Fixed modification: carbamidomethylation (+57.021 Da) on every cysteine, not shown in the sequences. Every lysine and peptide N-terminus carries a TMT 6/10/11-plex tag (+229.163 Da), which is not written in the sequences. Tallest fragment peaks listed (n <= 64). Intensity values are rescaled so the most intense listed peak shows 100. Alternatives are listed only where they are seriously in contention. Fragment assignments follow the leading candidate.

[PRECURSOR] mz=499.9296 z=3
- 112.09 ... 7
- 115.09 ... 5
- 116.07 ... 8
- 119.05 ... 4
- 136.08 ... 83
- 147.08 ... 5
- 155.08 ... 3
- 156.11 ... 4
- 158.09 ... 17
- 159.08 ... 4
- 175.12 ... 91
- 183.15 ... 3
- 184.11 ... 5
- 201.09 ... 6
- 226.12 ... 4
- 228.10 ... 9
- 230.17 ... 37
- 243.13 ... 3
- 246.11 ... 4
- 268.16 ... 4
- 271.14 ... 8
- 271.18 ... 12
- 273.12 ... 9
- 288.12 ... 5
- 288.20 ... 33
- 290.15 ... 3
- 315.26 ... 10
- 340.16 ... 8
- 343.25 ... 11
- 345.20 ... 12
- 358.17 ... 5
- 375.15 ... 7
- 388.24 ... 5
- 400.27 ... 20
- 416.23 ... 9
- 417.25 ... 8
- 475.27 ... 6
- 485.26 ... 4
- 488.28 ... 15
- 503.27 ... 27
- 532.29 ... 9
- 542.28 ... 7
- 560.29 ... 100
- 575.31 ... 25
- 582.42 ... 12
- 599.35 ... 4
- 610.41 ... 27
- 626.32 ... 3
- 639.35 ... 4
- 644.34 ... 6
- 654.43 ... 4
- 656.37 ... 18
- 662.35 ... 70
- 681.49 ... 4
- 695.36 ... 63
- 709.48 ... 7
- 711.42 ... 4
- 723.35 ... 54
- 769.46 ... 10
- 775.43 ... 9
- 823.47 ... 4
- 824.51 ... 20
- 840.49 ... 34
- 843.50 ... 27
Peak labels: y1 +R at 175.12 | y2 +L at 288.20 | y3 +E at 417.25 | y4 +A at 488.28 | y5 +S at 575.31 | y6 +S at 662.35 | y7 +I at 775.43 | b1 +D at 345.20 | b2 +A at 416.23 | b3 +S at 503.27 | b4 +G at 560.29 | b5 +Y at 723.35 | y1-NH3 at 158.09 | y2-NH3 at 271.18 | y6-H2O at 644.34 | b3-H2O at 485.26 | b4-H2O at 542.28 | a2 at 388.24 | a3 at 475.27 | a4 at 532.29 | a5 at 695.36 | int(AS) at 159.08 | int(AE) at 201.09 | int(SSA-H2O) at 228.10 | int(EL) at 243.13 | int(SSA) at 246.11 | int(SAE) at 288.12 | int(SSAE) at 375.15 | imm R-NH3 at 112.09 | imm Y at 136.08 | intact tag at 230.17
Best candidate: DASGYISSAELR (very high, 99%)
Chemical formula: C61[13C]4H105N16[15N]O23; Calculated monoisotopic mass: 1496.7674 Da; Precursor error: -0.3 ppm; Matched intensity: 71%; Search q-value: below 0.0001; Protein's organism: Drosophila melanogaster; Observed mass: 1496.767 Da; Residues the ladder does not order: none

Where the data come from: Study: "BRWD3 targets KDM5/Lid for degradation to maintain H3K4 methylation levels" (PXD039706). The material is from Drosophila melanogaster. enzyme=trypsin. Fragmentation was carried out by HCD, with Orbitrap Fusion as the instrument.